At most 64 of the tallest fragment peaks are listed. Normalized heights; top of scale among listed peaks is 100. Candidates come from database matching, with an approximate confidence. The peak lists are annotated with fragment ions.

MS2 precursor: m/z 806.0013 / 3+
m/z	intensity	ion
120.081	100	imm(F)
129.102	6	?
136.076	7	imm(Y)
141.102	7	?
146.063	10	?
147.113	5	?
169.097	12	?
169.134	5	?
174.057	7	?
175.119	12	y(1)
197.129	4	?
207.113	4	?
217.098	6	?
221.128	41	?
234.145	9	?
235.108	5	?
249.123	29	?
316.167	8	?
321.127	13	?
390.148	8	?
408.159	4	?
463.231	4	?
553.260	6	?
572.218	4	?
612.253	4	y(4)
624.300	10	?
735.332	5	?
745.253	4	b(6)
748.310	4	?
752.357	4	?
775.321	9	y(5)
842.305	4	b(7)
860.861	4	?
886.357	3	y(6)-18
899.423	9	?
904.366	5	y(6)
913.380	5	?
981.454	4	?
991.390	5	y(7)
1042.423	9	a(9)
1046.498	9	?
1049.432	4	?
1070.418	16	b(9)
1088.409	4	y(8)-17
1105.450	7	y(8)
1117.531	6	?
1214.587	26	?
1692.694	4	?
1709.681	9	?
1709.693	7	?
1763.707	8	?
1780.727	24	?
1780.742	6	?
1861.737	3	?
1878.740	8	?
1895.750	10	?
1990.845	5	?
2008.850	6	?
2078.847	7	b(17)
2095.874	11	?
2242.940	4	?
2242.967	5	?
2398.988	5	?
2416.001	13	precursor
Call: MFS(ph)IDAPVEIQNSEYC(cam)NYR, probability 80%
Measured neutral mass: 2414.982 Da

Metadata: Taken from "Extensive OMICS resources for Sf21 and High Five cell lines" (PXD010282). Organisms in this study: Spodoptera frugiperda and Trichoplusia ni. Sample details: strain: Sf21; material: cells; extract: tryptic peptides, high pH reversed-phase prefractionated; method: MaxQuant Andromeda peak list, HCD FTMS. The digestion used trypsin. Charge deconvolution was applied to those fragments whose charge was readable.